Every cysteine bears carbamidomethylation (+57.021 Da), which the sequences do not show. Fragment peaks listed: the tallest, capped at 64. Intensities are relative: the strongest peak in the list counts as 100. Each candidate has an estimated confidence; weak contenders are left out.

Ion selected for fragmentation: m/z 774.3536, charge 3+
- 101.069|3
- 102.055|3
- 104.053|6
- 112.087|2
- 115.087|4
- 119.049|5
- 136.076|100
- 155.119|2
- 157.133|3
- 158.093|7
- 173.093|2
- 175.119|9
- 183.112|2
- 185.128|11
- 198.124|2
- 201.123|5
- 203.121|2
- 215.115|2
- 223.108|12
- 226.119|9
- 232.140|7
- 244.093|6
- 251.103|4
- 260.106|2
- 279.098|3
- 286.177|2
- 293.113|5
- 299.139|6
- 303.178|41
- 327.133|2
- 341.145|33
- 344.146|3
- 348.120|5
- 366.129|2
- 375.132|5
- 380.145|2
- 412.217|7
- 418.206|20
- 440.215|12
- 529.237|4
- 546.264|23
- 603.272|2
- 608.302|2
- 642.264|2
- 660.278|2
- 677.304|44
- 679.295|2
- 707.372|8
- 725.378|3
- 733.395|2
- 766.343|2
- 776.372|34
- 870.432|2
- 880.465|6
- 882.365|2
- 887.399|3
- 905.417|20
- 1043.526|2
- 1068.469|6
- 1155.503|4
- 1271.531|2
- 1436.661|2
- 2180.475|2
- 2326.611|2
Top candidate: LATPQDVYYDSYEVMQDAGR
Confidence: high, 99%
Precursor error: +3.1 ppm
Explained intensity: 90%
Cleavages seen: 13 of 19
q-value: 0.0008
Protein match: 2',3'-cyclic-nucleotide 2'-phosphodiesterase/3'-nucleotidase (HMPREF9195_00555, A0AA87TFS9)
Protein positions: 545-564
Fragment assignments:
- 101.069|3 (unassigned)
- 102.055|3 (imm E)
- 104.053|6 (imm M)
- 112.087|2 (imm R-17)
- 115.087|4 (unassigned)
- 119.049|5 (unassigned)
- 136.076|100 (imm Y)
- 155.119|2 (unassigned)
- 157.133|3 (a2)
- 158.093|7 (y1-17)
- 173.093|2 (AT internal)
- 175.119|9 (y1)
- 183.112|2 (unassigned)
- 185.128|11 (b2)
- 198.124|2 (PQ-28 internal)
- 201.123|5 (unassigned)
- 203.121|2 (unassigned)
- 215.115|2 (y2-17)
- 223.108|12 (SY-28 internal)
- 226.119|9 (PQ internal)
- 232.140|7 (y2)
- 244.093|6 (QD internal)
- 251.103|4 (SY internal)
- 260.106|2 (MQ internal)
- 279.098|3 (YD internal)
- 286.177|2 (b3)
- 293.113|5 (YE internal)
- 299.139|6 (YY-28 internal)
- 303.178|41 (y3)
- 327.133|2 (YY internal)
- 341.145|33 (PQD internal)
- 344.146|3 (unassigned)
- 348.120|5 (YDS-18 internal)
- 366.129|2 (YDS internal)
- 375.132|5 (MQD internal)
- 380.145|2 (SYE internal)
- 412.217|7 (unassigned)
- 418.206|20 (y4)
- 440.215|12 (PQDV internal)
- 529.237|4 (y5-17)
- 546.264|23 (y5)
- 603.272|2 (unassigned)
- 608.302|2 (b6-18)
- 642.264|2 (unassigned)
- 660.278|2 (y6-17)
- 677.304|44 (y6)
- 679.295|2 (y17^3)
- 707.372|8 (b7-18)
- 725.378|3 (b7)
- 733.395|2 (unassigned)
- 766.343|2 (PQDVYY internal)
- 776.372|34 (y7)
- 870.432|2 (b8-18)
- 880.465|6 (unassigned)
- 882.365|2 (unassigned)
- 887.399|3 (y8-18)
- 905.417|20 (y8)
- 1043.526|2 (unassigned)
- 1068.469|6 (y9)
- 1155.503|4 (y10)
- 1271.531|2 (unassigned)
- 1436.661|2 (unassigned)
- 2180.475|2 (unassigned)
- 2326.611|2 (unassigned)

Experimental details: Sample details: material: cell pellet. The protease here was trypsin. Data acquired on Q Exactive.